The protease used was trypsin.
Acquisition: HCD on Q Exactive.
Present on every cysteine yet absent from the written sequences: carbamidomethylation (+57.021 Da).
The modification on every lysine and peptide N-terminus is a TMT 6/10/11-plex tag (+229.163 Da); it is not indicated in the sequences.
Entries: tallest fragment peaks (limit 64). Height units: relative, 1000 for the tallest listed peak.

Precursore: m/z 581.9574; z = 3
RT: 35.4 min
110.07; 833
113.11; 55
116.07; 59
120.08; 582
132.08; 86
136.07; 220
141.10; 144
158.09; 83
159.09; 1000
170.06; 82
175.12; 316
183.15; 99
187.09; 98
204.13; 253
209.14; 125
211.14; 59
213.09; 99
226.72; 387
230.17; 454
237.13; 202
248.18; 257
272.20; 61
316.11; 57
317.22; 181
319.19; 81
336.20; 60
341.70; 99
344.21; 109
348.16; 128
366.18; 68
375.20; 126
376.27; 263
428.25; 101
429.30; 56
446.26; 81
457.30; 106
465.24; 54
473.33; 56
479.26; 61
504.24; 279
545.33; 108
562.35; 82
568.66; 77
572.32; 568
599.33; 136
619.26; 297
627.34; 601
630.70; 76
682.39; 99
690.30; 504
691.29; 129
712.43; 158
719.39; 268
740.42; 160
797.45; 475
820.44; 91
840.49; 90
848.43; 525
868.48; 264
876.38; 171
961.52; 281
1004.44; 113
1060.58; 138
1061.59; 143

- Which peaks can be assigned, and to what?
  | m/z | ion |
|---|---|
| 158.09 | y1-NH3 |
| 159.09 | W immonium |
| 175.12 | y1 |
| 230.17 | whole tag |
| 316.11 | internal ADE |
| 375.20 | y3 |
| 504.24 | y4 |
| 619.26 | y5 |
| 627.34 | b4 |
| 690.30 | y6 |
| 712.43 | a5 |
| 740.42 | b5 |
| 797.45 | b6 |
| 840.49 | a7 |
| 868.48 | b7 |
| 876.38 | y7 |
| 1004.44 | y9 |

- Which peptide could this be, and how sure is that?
  #1 PWGGIGAWADEAER | almost certain, 99%

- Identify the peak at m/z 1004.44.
  m/z 1004.44 is identified as y9, representing the last 9 residues (GAWADEAER), charge 1+.

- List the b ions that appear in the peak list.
  b4, b5, b6 and b7.

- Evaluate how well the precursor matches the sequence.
  Theory gives m/z 581.9599; the error is then -4.3 ppm.

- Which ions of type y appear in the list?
  y1, y3, y4, y5, y6, y7 and y9.